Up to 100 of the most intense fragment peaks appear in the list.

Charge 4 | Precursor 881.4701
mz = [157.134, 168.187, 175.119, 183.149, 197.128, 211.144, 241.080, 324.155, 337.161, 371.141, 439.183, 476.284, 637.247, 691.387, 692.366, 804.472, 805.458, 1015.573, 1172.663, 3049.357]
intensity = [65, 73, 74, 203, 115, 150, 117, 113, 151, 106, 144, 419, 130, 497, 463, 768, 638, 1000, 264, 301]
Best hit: LIQHAQIPPEDSEIITNMAHLGVPIITDSTLR (0.60)
Assigned peaks:
* 1015.573 = y9
* 804.472 = b7
* 691.387 = b6
* 692.366 = y6
* 476.284 = y4
* 183.149 = internal-IP-CO
* 337.161 = internal-QHA
* 211.144 = internal-IP
* 439.183 = internal-PPED
* 197.128 = internal-VP
* 324.155 = internal-PPE
* 175.119 = y1

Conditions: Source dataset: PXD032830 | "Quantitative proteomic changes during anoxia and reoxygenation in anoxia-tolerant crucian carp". Sample details: organism: Carassius carassius. Enzyme used for proteolysis: trypsin. Run on Q Exactive.